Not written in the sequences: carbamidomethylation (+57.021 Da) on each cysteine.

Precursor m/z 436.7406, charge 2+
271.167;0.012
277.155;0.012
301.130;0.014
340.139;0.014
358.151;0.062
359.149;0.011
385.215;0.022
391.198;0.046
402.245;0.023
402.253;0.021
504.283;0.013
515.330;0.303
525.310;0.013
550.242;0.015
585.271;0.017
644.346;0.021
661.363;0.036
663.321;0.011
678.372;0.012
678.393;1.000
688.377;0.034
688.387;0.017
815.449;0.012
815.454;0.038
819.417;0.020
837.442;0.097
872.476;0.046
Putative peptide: GHYLNLR
Certainty: 99%
Modifications: none
Formula: C39H61N13O10
Calculated mass: 871.4664 Da
Explained intensity: 84%
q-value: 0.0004
Order not shown by the fragments: N5-R7
What each peak is:
271.167;0.012 unassigned
277.155;0.012 internal-YL
301.130;0.014 internal-HY
340.139;0.014 b3-H2O
358.151;0.062 b3
359.149;0.011 unassigned
385.215;0.022 y3-NH3
391.198;0.046 internal-YLN
402.245;0.023 y3
402.253;0.021 unassigned
504.283;0.013 internal-YLNL
515.330;0.303 y4
525.310;0.013 unassigned
550.242;0.015 unassigned
585.271;0.017 unassigned
644.346;0.021 unassigned
661.363;0.036 y5-NH3
663.321;0.011 unassigned
678.372;0.012 unassigned
678.393;1.000 y5
688.377;0.034 unassigned
688.387;0.017 unassigned
815.449;0.012 unassigned
815.454;0.038 y6
819.417;0.020 unassigned
837.442;0.097 unassigned
872.476;0.046 precursor

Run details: The origin of the sample is Chryseobacterium nematophagum. The sample: material: culture supernatant (secreted proteins); genotype: wild type; time: overnight culture; extract: TCA precipitation. Digestion enzyme: trypsin. The measurements were made on timsTOF HT.